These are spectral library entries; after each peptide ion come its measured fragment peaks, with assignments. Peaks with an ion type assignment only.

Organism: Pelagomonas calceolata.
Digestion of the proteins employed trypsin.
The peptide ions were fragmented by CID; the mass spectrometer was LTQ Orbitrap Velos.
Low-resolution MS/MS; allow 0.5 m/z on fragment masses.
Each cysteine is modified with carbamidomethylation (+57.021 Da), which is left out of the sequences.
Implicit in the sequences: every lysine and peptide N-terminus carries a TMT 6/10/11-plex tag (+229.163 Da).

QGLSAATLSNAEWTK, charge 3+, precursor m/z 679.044
376.29|44 y1
377.21|7 y1 13C
420.87|9 b7-H2O(2+)
429.78|4 b7(2+)
477.36|67 y2
478.30|11 y2 13C
486.39|5 b8(2+)
520.85|3 b9-H2O(2+)
528.38|6 b3
530.00|9 b9(2+)
615.43|4 b4
622.62|100 b11(2+)
645.46|9 y3-H2O
687.04|21 b12(2+)
757.51|14 b6
758.48|3 b6 13C
774.45|5 y4-H2O
780.20|34 b13(2+)
792.46|17 y4
793.46|8 y4 13C
840.50|5 b7-H2O
858.50|8 b7
859.51|3 b7 13C
863.52|5 y5
864.53|2 y5 13C
971.58|14 b8
972.55|7 b8 13C
977.51|2 y6
1058.62|4 b9
1059.66|3 b9 13C
1064.56|3 y7
1243.71|2 b11
1372.77|5 b12
1373.78|3 b12 13C
ID confidence: 99%

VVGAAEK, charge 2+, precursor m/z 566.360
301.24|44 a1
329.24|92 b1
376.27|50 y1
377.40|6 y1 13C
400.31|10 a2
428.35|44 b2
429.39|9 b2 13C
485.34|46 b3
505.30|21 y2
506.48|4 y2 13C
576.42|28 y3
577.57|8 y3 13C
627.46|16 b5
628.43|8 b5 13C
647.44|21 y4
648.62|9 y4 13C
704.48|86 y5
705.47|18 y5 13C
728.43|5 a6
756.52|25 b6
757.56|6 b6 13C
803.53|100 y6
804.52|30 y6 13C
ID confidence: 99%

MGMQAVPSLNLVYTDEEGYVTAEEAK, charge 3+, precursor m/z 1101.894
376.18|11 y1
447.25|9 y2
576.29|8 y3
677.29|4 b4
705.37|24 y4
706.41|6 y4 13C
748.35|12 b5
776.39|20 y5
777.40|7 y5 13C
847.46|100 b6
848.43|29 b6 13C
877.41|33 y6
878.44|11 y6 13C
976.60|19 y7
977.58|6 y7 13C
1031.54|4 b8
1139.58|8 y8
1144.59|10 b9
1164.49|4 b19(2+)
1196.63|13 y9
1197.64|5 y9 13C
1229.44|13 y20(2+)
1264.54|8 b21(2+)
1364.84|4 b23(2+)
1453.75|4 b12-NH3
1454.67|5 y11
1470.81|22 b12
1471.80|16 b12 13C
1633.77|6 b13
1634.76|5 b13 13C
ID confidence: 99%

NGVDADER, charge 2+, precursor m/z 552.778
175.02|10 y1
287.04|8 y2-NH3
304.12|99 y2
344.21|5 b1
490.16|20 y4
491.14|5 y4 13C
500.45|6 b3
615.37|31 b4
616.35|9 b4 13C
761.30|4 y7
783.46|2 b6-H2O
801.43|100 b6
802.43|27 b6 13C
930.51|7 b7
931.51|2 b7 13C
ID confidence: 99%

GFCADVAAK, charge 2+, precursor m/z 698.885
376.26|30 y1
406.36|13 a2
434.40|10 b2
447.36|32 y2
518.37|26 y3
519.27|8 y3 13C
566.43|12 a3
594.34|14 b3
595.38|7 b3 13C
617.49|77 y4
665.46|14 b4
732.51|15 y5
733.63|7 y5 13C
780.42|100 b5
781.43|29 b5 13C
803.55|22 y6
804.57|9 y6 13C
879.49|28 b6
880.54|15 b6 13C
950.56|18 b7
963.57|15 y7
1021.60|12 b8
1022.70|7 b8 13C
ID confidence: 99%

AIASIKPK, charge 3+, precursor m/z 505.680
273.21|18 a1
301.21|30 b1
414.33|24 b2
455.38|11 y2-H2O
472.38|14 y4(2+)
473.32|100 y2
474.39|25 y2 13C
516.09|21 y5(2+)
521.98|61 b6(2+)
551.46|51 y6(2+)
572.40|17 b4
608.05|37 y7(2+)
685.63|9 b5
ID confidence: 99%